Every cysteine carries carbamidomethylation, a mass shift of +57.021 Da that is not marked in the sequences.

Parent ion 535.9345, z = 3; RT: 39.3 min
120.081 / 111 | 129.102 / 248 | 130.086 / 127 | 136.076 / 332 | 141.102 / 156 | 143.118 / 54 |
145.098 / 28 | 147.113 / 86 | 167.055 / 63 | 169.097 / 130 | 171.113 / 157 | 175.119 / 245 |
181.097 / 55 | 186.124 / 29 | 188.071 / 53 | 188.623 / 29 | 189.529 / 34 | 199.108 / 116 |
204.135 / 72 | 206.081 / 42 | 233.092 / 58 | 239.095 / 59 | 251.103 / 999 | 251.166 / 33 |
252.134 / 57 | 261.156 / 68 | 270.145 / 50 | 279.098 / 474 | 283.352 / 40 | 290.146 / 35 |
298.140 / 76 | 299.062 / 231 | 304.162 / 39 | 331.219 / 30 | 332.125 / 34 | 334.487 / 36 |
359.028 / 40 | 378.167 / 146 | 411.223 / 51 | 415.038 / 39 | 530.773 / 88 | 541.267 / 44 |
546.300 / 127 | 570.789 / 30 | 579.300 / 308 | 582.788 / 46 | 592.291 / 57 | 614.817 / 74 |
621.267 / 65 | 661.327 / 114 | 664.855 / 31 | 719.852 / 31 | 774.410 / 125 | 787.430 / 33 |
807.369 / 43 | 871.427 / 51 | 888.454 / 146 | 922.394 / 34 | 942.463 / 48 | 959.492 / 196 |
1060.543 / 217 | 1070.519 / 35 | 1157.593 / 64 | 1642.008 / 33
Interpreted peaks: {"175.119": "y1 +R", "290.146": "y2 +D", "546.300": "y4 +QK", "661.327": "y5 +D", "774.410": "y6 +L", "888.454": "y7 +N", "959.492": "y8 +A", "1060.543": "y9 +T", "530.773": "y9^2", "1157.593": "y10 +P", "579.300": "y10^2", "614.817": "y11^2 +A", "279.098": "b2 +DY", "378.167": "b3 +V", "871.427": "y7-17", "942.463": "y8-17", "570.789": "y10-17^2", "251.103": "a2", "141.102": "internal AP-28", "143.118": "internal VA-28", "169.097": "internal AP", "171.113": "internal VA", "181.097": "internal PT-18", "199.108": "internal PT", "252.134": "internal APT-18", "270.145": "internal APT", "136.076": "immonium Y"}
Ranked matches:
1. DYVAPTANLDQKDR 0.99
Mods: none; Molecular formula: C68H108N20O25; Monoisotopic mass: 1604.7794 Da; Matched intensity: 68%; Source protein: Staphylococcal nuclease domain-containing protein (snd1, A0A8C4P0P1)

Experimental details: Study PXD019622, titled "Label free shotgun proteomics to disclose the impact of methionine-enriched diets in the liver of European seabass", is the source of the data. Species sampled: Dicentrarchus labrax. Peptides were generated by digestion with trypsin. Note that the instrument was Q Exactive.